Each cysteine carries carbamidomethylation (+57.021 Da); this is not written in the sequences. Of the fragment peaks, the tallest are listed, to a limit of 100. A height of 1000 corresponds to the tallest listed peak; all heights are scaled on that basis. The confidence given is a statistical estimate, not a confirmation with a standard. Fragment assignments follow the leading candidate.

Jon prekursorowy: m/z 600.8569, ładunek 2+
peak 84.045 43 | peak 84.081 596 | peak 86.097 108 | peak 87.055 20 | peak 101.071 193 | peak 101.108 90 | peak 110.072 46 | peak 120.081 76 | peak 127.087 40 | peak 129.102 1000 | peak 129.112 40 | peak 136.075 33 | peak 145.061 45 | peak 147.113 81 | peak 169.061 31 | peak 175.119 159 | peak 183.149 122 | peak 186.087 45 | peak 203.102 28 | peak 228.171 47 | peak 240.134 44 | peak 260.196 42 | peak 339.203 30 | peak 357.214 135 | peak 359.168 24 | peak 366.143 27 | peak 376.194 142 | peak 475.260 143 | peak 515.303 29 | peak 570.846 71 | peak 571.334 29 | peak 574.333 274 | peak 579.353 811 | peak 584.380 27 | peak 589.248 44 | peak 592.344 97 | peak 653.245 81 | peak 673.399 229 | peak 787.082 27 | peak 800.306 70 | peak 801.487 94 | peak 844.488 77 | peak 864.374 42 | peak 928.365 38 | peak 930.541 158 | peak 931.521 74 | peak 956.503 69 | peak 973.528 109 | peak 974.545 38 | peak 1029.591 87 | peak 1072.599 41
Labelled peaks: 84.045 -> immonium E-H2O, 84.081 -> immonium K-NH3, 87.055 -> immonium N, 101.108 -> a1, 129.112 -> immonium R, 175.119 -> y1, 228.171 -> b2, 339.203 -> b3-H2O, 357.214 -> b3, 359.168 -> y3-NH3, 376.194 -> y3, 475.260 -> y4, 574.333 -> y5, 592.344 -> parent-NH3++, 673.399 -> y6, 844.488 -> y7, 956.503 -> y8-NH3, 973.528 -> y8, 1072.599 -> y9
Candidates:
* KVEK[Carbamyl]VVVSNR (prob. 90%)
Share of listed intensity explained: 39%
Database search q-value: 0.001
Protein: Heat shock protein HSP 90-alpha (HSP90AA1, P07900)
Position in protein: 582-591

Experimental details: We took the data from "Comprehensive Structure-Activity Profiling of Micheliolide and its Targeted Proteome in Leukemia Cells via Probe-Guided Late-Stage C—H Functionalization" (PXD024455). The specimen is from Homo sapiens. The sample: strain: M9-ENL1; material: cell lysate; extract: neutravidin pull-down with biotinylated micheliolide probe. Protease for the digest: trypsin. Note that the data were acquired on Q Exactive Plus with HCD fragmentation.